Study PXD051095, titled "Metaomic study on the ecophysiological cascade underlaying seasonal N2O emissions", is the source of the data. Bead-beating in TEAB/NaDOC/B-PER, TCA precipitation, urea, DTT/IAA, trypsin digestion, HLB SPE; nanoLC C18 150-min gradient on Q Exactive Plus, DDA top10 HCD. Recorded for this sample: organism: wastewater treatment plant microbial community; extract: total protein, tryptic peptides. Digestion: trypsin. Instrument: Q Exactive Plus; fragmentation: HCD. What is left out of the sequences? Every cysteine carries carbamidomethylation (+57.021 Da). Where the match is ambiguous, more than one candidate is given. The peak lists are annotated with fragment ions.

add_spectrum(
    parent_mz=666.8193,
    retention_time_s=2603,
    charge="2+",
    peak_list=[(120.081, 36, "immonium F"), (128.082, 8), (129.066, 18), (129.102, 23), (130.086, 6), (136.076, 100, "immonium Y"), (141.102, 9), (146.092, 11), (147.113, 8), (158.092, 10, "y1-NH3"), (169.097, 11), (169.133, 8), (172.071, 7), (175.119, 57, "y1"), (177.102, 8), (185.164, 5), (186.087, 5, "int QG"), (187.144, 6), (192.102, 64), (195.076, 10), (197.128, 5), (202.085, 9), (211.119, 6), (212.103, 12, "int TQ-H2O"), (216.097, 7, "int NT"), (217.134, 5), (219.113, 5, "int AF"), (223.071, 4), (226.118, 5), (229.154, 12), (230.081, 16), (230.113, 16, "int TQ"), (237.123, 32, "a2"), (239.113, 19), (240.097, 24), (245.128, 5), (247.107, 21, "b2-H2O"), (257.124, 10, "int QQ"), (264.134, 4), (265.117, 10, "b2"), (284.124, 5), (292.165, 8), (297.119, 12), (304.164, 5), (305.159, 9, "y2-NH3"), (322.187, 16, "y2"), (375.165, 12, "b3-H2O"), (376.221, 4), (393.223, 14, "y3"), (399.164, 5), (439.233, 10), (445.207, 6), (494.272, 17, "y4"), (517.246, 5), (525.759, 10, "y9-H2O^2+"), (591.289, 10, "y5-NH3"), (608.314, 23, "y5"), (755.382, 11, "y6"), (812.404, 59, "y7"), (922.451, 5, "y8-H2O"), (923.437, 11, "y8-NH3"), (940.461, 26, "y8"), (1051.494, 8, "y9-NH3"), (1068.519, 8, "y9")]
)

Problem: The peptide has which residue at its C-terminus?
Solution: Arginine (R).

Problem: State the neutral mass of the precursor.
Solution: 1331.624 Da = 2 × (m/z − 1.00728).

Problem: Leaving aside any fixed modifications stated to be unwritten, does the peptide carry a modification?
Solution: No.

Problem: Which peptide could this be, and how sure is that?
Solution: YTQQGFNTAFR (confident, 99%)

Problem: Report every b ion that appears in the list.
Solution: b2.

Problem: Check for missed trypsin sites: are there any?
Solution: There are none.

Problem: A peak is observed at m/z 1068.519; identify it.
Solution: The peak at m/z 1068.519 belongs to y9, i.e. the last 9 residues (QQGFNTAFR), charge 1+.

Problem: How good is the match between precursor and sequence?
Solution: m/z (calc) = 666.8202; error = -1.4 ppm.